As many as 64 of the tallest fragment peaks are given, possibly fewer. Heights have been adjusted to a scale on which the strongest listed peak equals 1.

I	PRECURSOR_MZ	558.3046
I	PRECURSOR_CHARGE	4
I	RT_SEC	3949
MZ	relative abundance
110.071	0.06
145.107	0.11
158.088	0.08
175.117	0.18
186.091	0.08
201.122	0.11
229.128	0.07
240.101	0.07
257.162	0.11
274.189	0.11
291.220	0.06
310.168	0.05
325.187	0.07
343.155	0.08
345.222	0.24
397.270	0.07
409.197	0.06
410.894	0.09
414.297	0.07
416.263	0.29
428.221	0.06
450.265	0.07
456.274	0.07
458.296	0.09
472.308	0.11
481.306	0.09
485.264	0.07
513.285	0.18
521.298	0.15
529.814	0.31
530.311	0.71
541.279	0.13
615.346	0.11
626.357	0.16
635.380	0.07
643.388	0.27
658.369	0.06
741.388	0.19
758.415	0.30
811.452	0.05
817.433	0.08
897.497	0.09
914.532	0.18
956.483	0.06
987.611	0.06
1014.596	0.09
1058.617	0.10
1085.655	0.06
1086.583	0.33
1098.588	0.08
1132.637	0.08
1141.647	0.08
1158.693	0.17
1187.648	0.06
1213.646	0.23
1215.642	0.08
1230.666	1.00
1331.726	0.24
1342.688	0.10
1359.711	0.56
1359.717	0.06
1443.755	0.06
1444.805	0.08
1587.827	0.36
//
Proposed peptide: (itraq4)-LRK(itraq4)QEDGDEIDLNAAVR
Match probability: 0.99
Other possibilities: n/a
Modified residues: an iTRAQ 4-plex tag on the N-terminus and an iTRAQ 4-plex tag on K3
Elemental formula: C88[13C]6H160N28[15N]2O32
Theoretical neutral mass: 2229.1957 Da
Precursor mass error: -2.9 ppm
Explained intensity: 61%
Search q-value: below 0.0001
Precursor neutral mass: 2229.189 Da
Stretches of unproven order: L1-R2, K3-E5, G7-D8
What each peak is:
m/z 175.12: y1+
m/z 274.19: y2+
m/z 345.22: y3+
m/z 416.26: y4+
m/z 530.31: y5+
m/z 643.39: y6+
m/z 758.42: y7+
m/z 414.30: b2+
m/z 472.31: b5++
m/z 1058.62: b6+
m/z 529.81: b6++
m/z 1230.67: b8+
m/z 410.89: b8+++
m/z 1359.71: b9+
m/z 1587.83: b11+
m/z 257.16: y2-NH3+
m/z 513.29: y5-NH3+
m/z 626.36: y6-NH3+
m/z 741.39: y7-NH3+
m/z 397.27: b2-NH3+
m/z 521.30: b6-NH3++
m/z 1213.65: b8-NH3+
m/z 1342.69: b9-NH3+

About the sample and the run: organism=Acidithiobacillus ferrooxidans ATCC 53993. The study asks how the biomining acidophile Acidithiobacillus ferrooxidans ATCC 53993 copes with high cadmium concentrations. Cells grown without cadmium, cells adapted to 100 mM CdSO4 and cells given a 60 min shock in 75 mM CdSO4 were compared by iTRAQ 4-plex quantitative proteomics. The three labelled samples were pooled into one mix, which was injected three times as technical replicates. Experimental condition: strain: ATCC 53993; material: cells; itraq mix: control (114), adapted to 100 mM CdSO4 (115), 60 min shock in 75 mM CdSO4 (116). The digesting enzyme was trypsin. Spectra were acquired on TripleTOF 5600.